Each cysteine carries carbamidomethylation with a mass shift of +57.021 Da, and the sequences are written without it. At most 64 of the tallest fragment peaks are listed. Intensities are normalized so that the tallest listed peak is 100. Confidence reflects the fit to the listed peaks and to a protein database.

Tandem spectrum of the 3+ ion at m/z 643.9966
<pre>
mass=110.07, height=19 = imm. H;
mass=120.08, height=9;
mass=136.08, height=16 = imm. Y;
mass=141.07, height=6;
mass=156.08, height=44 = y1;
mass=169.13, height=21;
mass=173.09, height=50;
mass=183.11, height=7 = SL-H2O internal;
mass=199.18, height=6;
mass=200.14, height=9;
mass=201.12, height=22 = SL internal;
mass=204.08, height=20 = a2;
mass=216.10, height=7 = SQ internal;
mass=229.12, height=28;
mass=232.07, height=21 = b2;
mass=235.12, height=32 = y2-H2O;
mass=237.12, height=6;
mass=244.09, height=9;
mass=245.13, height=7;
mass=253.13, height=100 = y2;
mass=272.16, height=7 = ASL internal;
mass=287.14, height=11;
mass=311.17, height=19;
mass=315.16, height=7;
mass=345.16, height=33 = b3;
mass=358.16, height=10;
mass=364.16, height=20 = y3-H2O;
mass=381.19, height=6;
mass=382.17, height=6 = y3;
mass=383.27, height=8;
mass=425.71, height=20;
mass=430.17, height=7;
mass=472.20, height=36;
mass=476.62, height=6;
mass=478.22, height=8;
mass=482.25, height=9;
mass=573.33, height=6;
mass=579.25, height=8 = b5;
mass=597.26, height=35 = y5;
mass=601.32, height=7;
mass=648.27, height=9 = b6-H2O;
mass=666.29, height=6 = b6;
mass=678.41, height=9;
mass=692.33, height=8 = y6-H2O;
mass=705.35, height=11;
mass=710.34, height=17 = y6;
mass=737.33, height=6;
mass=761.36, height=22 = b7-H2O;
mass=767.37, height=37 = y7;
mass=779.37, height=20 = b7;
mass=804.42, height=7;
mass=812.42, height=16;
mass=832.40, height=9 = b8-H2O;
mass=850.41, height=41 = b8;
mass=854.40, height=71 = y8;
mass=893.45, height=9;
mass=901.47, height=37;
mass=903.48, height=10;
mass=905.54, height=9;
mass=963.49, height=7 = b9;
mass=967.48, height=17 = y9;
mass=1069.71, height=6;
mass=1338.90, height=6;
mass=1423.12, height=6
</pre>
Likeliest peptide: CALYASLALLSGLSQEPH, secure
Share of listed intensity explained: 60%; From protein: Gasdermin-D (GSDMD, P57764); Protein positions: 467-484; Protein's organism: Homo sapiens; Measured neutral mass: 1928.968 Da; Order taken from the database: C1-A2, Y4-A5, S14-Q15

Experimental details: The sample analysed here came from Homo sapiens. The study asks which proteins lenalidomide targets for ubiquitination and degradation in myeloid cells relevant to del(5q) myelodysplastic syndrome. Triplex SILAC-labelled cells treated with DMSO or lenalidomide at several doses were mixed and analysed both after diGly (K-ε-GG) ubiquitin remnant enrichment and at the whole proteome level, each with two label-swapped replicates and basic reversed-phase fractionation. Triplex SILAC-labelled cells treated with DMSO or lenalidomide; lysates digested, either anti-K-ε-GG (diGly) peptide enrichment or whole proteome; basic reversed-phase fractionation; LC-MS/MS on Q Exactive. Conditions of this sample: extract: diGly (K-epsilon-GG) ubiquitin remnant enrichment; method: triplex SILAC (light/medium/heavy), basic reversed-phase fractionation, Q Exactive; silac mix: light lenalidomide 1 uM, medium lenalidomide 0.1 uM, heavy DMSO; fraction: 1. Fragmentation method: HCD.